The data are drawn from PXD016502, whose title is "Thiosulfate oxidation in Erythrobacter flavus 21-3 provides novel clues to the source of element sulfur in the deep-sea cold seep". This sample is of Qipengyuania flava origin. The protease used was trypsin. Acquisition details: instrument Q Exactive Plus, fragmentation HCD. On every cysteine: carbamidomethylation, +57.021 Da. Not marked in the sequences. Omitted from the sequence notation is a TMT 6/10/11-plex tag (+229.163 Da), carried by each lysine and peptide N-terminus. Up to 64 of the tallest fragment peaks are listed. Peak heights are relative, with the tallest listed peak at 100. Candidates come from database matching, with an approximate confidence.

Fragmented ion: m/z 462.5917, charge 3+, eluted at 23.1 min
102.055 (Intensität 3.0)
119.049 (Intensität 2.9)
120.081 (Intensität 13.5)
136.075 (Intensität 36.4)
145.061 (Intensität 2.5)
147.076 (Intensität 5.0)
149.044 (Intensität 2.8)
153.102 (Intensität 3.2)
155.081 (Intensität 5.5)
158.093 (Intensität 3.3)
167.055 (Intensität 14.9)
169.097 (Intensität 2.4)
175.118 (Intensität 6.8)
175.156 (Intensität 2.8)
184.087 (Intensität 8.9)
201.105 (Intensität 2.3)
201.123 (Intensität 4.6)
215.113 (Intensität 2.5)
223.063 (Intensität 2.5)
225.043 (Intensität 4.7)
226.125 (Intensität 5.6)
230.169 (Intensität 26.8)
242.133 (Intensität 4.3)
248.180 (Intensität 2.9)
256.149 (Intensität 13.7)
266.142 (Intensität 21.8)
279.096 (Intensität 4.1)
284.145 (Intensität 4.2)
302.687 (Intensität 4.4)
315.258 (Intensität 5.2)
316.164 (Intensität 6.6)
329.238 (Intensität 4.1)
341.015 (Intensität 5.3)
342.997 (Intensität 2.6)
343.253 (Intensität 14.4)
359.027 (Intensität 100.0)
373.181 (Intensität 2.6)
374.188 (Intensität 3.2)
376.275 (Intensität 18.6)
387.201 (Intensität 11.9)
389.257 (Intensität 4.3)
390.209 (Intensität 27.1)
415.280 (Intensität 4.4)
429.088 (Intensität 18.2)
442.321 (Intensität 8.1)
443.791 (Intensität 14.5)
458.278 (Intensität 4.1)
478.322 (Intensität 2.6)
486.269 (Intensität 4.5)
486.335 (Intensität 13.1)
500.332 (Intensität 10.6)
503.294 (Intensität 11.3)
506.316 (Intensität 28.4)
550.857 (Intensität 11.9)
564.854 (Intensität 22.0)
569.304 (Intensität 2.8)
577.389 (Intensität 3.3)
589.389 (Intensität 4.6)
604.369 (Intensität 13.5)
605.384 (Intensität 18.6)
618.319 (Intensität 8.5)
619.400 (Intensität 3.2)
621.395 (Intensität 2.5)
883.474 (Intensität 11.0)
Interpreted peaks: y1 = 175.12, y4 = 390.21, y5 = 503.29, y6 = 618.32, b1 = 343.25, b2 = 506.32, b3 = 605.38, b5 = 883.47, y1-NH3 = 158.09, y2-NH3 = 215.11, y3-NH3 = 316.16, y4-NH3 = 373.18, y5-NH3 = 486.27, a1 = 315.26, a2 = 478.32, a3 = 577.39, imm Y = 136.08, whole tag = 230.17
Hits:
1. IYVYDIGTGR [99%]
Modifications: only the fixed ones
Formula: C61[13C]4H101N14[15N]O18
Calculated mass: 1384.7554 Da
Error: -1.5 ppm
Bonds covered: 7 of 9
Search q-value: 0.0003
From protein: Tol-Pal system protein TolB (tolB, A0A222EYC1)
Protein positions: 271-280
Organism: Qipengyuania flava
Neutral mass: 1384.753 Da
Residues whose order the peaks leave open: G7-G9